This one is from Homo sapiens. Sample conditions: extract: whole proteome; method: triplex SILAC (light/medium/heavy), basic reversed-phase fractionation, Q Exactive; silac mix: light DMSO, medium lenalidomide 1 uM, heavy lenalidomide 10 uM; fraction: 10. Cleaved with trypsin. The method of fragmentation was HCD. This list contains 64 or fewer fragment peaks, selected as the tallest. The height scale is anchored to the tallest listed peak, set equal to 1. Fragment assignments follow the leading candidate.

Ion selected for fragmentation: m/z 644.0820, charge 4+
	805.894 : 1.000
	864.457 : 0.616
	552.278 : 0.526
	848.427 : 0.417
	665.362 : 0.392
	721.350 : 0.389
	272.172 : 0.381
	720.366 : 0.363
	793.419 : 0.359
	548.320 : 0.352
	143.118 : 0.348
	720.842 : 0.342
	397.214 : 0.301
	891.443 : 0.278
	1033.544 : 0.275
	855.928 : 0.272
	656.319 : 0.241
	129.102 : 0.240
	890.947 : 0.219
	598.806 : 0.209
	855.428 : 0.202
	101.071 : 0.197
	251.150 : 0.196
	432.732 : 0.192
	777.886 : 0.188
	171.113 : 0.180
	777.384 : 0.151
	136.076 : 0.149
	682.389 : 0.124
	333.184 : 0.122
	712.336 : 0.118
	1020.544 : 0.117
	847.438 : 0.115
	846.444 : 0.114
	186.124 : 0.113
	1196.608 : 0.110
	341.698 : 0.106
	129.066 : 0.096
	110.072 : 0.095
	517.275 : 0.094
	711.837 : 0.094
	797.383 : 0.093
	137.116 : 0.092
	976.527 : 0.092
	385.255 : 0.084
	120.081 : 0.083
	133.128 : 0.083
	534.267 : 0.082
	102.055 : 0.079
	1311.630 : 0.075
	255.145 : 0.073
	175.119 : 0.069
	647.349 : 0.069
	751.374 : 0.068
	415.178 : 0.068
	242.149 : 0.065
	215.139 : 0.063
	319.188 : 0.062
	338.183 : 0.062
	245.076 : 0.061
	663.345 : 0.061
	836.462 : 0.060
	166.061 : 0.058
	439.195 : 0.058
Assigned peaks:
175.119	y1
272.172	y2
385.255	y3
548.320	y4
663.345	y5
720.366	y6
848.427	y7
976.527	y8
1033.544	y9
517.275	y9^2
1196.608	y10
598.806	y10^2
1311.630	y11
656.319	y11^2
720.842	y12^2
777.384	y13^2
805.894	y14^2
855.428	y15^2
890.947	y16^2
251.150	b2
338.183	b3
552.278	b5
665.362	b6
333.184	b6^2
793.419	b7
397.214	b7^2
864.457	b8
432.732	b8^2
1020.544	b10
255.145	y2-17
711.837	y12-18^2
797.383	y14-17^2
534.267	b5-18
647.349	b6-18
846.444	b8-18
847.438	b8-17
836.462	a8
143.118	AV-28 internal
171.113	AV internal
186.124	GK internal
242.149	LQ internal
245.076	ED internal
439.195	HSVD internal
101.071	immonium Q
102.055	immonium E
110.072	immonium H
136.076	immonium Y
712.336	y12-18^2+i
777.886	y13^2+i
855.928	y15^2+i
891.443	y16^2+i
Sequence: IHSVDLQAVGLEDYGKQGDYIPR
Reliability: 0.99
Alternatives: none
Mods: none
Calculated monoisotopic mass: 2572.2922 Da
Share of listed intensity explained: 87%
Protein: Acyl-CoA dehydrogenase family member 10 (ACAD10, Q6JQN1)
Protein positions: 398-420
Species: Homo sapiens
Measured neutral mass: 2572.299 Da